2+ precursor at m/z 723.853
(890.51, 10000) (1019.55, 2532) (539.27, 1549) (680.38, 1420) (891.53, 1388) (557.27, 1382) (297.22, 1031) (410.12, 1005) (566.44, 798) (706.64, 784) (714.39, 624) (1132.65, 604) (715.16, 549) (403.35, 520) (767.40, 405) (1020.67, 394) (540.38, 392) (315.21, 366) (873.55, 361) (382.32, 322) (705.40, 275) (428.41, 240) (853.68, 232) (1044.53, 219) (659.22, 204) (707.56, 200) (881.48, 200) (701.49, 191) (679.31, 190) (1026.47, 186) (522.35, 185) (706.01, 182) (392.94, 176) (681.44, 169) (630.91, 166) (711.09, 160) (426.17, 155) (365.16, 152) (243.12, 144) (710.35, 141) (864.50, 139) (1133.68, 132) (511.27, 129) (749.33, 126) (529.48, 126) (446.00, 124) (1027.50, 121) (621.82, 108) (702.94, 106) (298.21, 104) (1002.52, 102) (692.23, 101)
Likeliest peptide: EGQIEPINYNNR
How sure: 99%
Mods: none
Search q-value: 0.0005
From protein: Neuroglian (A0A8W8M0R5)
Residues whose order the peaks leave open: E1-Q3, P6-I7, N10-R12
Ion assignments: y(3) 403.35 | y(4) 566.44 | y(5) 680.38 | y(7) 890.51 | y(8) 1019.55 | y(9) 1132.65 | b(3) 315.21 | b(4) 428.41 | b(5) 557.27 | b(7) 767.40 | b(8) 881.48 | b(9) 1044.53 | y(7)-17 873.55 | b(3)-18 297.22 | b(4)-18 410.12 | b(5)-18 539.27 | y(5)+i 681.44 | y(7)+i 891.53 | y(8)+i 1020.67 | y(9)+i 1133.68

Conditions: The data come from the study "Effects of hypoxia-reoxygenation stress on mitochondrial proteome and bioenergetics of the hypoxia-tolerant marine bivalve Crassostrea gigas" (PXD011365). The biological source of the sample is Magallana gigas. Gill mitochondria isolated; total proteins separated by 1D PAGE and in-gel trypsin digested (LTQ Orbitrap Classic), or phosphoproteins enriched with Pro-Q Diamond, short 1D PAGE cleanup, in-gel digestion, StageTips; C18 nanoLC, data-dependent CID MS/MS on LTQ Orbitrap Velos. Sample conditions: material: gill mitochondria. The peptides come from proteins digested with trypsin. Tandem mass spectra were obtained by CID. MS2 resolution: low (0.5 m/z tolerance).